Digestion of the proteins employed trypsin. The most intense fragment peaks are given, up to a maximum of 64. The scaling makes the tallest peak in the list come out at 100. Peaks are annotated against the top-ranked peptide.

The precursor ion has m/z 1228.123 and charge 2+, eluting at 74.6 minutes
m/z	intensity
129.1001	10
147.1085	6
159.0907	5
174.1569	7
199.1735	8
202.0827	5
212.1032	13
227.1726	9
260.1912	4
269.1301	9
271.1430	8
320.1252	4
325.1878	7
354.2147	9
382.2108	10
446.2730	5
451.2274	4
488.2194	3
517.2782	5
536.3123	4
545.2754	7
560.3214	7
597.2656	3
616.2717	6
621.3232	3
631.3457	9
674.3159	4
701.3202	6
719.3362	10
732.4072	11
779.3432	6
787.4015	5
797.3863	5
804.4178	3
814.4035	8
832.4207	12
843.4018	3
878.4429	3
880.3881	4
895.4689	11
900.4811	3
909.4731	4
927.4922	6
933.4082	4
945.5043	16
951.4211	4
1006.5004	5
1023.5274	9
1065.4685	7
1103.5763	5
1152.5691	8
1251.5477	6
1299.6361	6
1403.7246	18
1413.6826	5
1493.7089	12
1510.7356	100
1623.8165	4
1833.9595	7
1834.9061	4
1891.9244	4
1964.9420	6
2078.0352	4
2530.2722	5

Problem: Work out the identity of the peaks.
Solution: 446.27 (y3), 560.32 (y4), 732.41 (y6), 895.47 (y7), 1023.53 (y8), 1152.57 (y9), 1299.64 (y10), 1413.68 (y11), 1510.74 (y12), 1623.82 (y13), 1834.91 (y15), 1891.92 (y16), 227.17 (b2), 621.32 (b6), 832.42 (b8), 945.50 (b9), 878.44 (y7-NH3), 1006.50 (y8-NH3), 1493.71 (y12-NH3), 814.40 (b8-H2O), 927.49 (b9-H2O), 212.10 (internal PN), 325.19 (internal PNI), 382.21 (internal GPNI), 616.27 (internal PNFEQ), 159.09 (immonium W)

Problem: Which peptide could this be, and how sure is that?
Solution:
1. ILSSYGPNIPNFEQYTANWLK | 99%